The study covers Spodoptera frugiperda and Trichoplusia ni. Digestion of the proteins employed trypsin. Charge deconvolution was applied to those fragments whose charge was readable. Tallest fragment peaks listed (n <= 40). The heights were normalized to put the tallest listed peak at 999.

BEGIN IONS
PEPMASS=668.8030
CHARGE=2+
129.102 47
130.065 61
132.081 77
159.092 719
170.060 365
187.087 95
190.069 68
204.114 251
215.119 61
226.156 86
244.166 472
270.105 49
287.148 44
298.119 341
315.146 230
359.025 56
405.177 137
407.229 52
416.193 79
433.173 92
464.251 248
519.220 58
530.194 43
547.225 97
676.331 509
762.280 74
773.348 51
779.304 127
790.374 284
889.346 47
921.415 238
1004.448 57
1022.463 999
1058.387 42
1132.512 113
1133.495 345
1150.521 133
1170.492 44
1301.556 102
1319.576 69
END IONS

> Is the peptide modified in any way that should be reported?
Modifications to report: none.

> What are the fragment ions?
244.17  y2
407.23  y3
464.25  y4
676.33  y6
790.37  y7
921.42  y8
1022.46  y9
1150.52  y10
315.15  b2
416.19  b3
129.10  y1-H2O
226.16  y2-H2O
773.35  y7-NH3
1004.45  y9-H2O
1132.51  y10-H2O
1133.50  y10-NH3
298.12  b2-NH3
287.15  a2
433.17  PDGY internal
159.09  Imm-W

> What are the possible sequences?
WQTMNPDGYPK (prob. 99%)

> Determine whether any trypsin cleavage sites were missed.
None were missed.